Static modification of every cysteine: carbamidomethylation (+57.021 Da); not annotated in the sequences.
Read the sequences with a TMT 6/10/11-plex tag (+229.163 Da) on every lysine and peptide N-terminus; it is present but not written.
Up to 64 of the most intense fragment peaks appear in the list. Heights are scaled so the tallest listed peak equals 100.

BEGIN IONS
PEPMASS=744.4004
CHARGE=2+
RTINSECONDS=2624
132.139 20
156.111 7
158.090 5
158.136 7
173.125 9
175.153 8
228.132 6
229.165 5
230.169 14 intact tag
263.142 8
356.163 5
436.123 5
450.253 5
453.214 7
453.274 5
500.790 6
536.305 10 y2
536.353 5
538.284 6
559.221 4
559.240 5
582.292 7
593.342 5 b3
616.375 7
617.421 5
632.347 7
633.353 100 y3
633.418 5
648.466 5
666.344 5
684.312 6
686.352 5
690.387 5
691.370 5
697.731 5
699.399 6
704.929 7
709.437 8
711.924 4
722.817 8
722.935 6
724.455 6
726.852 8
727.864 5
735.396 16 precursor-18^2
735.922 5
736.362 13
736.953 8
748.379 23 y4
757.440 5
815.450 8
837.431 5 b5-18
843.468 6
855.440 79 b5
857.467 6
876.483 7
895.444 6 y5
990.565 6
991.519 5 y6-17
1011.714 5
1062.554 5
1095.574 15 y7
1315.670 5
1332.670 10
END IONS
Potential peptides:
1) YSLFDPCK (confident)
Molecular formula: C63[13C]8H108N12[15N]2O18S; Cleavages seen: 5 of 7; Residues whose order the peaks leave open: S2-L3, C7-K8

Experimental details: Experimental condition: organism: Haematococcus pluvialis; material: extracellular vesicles from culture medium; treatment: high light (350 µmol/m2/s) and sodium acetate (45 mM) stress; extract: exosome protein extraction kit, tryptic peptides; method: TMT labelling, HPLC fractionation, LC-MS/MS. Cleaved with trypsin.